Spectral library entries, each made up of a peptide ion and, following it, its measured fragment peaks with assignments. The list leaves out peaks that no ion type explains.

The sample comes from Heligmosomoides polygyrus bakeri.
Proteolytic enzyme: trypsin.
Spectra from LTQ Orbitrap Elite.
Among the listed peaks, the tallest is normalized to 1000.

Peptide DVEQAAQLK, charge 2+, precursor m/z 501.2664
787.431 = 471 y7
769.418 = 101 y7-H2O
658.389 = 216 y6
641.365 = 97 y6-NH3
530.328 = 296 y5
459.293 = 162 y4
399.197 = 30 QAAQ internal
388.255 = 78 y3
385.705 = 35 y7-NH3^2+
371.224 = 43 y3-NH3
344.147 = 54 b3
271.140 = 51 QAA internal
260.197 = 110 y2
215.102 = 292 b2
187.107 = 1000 a2
102.054 = 30 imm(E)
ID confidence: secure

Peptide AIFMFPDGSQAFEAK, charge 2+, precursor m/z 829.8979
1474.667 = 39 y13
1327.596 = 93 y12
1196.556 = 266 y11
1049.488 = 1000 y10
1031.476 = 40 y10-H2O
952.431 = 58 y9
837.414 = 120 y8
610.307 = 27 b5
598.783 = 158 y11^2+
582.312 = 46 a5
565.295 = 61 y5
556.236 = 32 PDGSQA internal
525.249 = 187 y10^2+
494.260 = 46 y4
463.237 = 141 b4
435.243 = 79 a4
426.182 = 75 FMF internal
347.192 = 23 y3
332.196 = 683 b3
279.116 = 188 FM internal
251.119 = 135 FM-CO internal
185.125 = 214 b2
157.133 = 129 a2
147.112 = 24 y1
120.080 = 208 imm(F)
ID confidence: secure